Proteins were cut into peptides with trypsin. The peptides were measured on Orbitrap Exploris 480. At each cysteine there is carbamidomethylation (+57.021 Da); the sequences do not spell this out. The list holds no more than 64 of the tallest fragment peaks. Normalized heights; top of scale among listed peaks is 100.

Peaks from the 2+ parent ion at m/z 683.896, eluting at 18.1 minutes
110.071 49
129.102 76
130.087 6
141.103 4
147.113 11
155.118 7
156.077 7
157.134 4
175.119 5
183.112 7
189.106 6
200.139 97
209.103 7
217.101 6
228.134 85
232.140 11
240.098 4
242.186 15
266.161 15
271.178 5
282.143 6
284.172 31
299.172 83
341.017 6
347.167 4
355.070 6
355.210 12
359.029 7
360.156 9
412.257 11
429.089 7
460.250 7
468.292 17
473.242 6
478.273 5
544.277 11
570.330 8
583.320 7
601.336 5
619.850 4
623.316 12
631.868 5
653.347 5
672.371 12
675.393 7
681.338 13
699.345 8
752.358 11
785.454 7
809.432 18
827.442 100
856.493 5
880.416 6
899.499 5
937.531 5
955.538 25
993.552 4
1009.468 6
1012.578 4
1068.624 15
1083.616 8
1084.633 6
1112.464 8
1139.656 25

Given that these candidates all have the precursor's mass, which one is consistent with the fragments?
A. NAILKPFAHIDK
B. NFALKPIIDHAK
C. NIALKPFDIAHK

C

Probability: 0.99
What each peak is: imm(H) at 110.07; y1-H2O at 129.10; y1-NH3 at 130.09; y1 at 147.11; a2 at 200.14; AH internal at 209.10; b2 at 228.13; LK internal at 242.19; y2-H2O at 266.16; a3 at 271.18; b3-NH3 at 282.14; y2 at 284.17; b3 at 299.17; y3 at 355.21; PFD internal at 360.16; b4 at 412.26; y4 at 468.29; PFDI internal at 473.24; y8²⁺ at 478.27; PFDIA internal at 544.28; y10²⁺ at 570.33; y5 at 583.32; PFDIAH internal at 681.34; y7-H2O at 809.43; y7 at 827.44; b8 at 899.50; y8-H2O at 937.53; y8 at 955.54; b9 at 1012.58; y9 at 1068.62; b10 at 1083.62; y10 at 1139.66